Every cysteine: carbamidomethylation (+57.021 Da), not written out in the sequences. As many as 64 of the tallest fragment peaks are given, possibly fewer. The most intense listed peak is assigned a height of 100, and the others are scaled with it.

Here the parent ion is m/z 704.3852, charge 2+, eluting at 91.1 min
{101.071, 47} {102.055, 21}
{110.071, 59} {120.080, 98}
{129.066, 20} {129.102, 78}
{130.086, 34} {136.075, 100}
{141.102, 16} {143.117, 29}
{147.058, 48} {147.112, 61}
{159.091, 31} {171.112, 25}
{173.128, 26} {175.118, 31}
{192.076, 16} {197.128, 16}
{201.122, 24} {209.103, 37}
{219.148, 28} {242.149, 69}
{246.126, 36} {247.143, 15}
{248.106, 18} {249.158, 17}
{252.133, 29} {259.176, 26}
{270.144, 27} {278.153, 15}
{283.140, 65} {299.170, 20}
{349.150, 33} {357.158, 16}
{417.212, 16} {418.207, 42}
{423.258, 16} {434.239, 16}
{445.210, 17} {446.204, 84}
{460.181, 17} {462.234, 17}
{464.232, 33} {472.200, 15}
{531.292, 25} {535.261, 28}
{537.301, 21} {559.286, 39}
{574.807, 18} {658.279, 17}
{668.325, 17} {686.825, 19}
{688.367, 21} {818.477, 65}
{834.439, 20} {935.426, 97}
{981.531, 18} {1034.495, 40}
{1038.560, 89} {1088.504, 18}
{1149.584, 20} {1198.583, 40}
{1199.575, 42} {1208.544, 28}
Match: AGLQGYIPANYIK, 99%
Molecular formula: C66H102N16O18
Calculated mass: 1406.7558 Da
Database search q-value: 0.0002
Measured neutral mass: 1406.756 Da
Residues the ladder does not order: A1-G2, I7-A9, Y11-I12
Annotated peaks: 101.071 = a(2), 129.066 = b(2), 129.102 = y(1)-H2O, 130.086 = y(1)-NH3, 136.075 = Y immonium, 147.112 = y(1), 242.149 = b(3), 283.140 = internal PAN, 299.170 = internal GLQ, 349.150 = internal QGY, 423.258 = y(3), 446.204 = internal PANY, 462.234 = internal LQGY, 537.301 = y(4), 559.286 = internal PANYI, 688.367 = y(6)-NH3, 818.477 = y(7), 981.531 = y(8), 1038.560 = y(9), 1149.584 = y(10)-NH3

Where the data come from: The sample was obtained from Mytilus edulis. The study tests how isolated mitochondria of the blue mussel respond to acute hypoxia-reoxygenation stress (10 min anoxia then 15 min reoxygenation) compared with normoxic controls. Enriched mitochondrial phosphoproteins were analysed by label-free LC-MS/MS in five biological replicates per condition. Protein cleavage by trypsin. The experiment used Q Exactive as its mass spectrometer.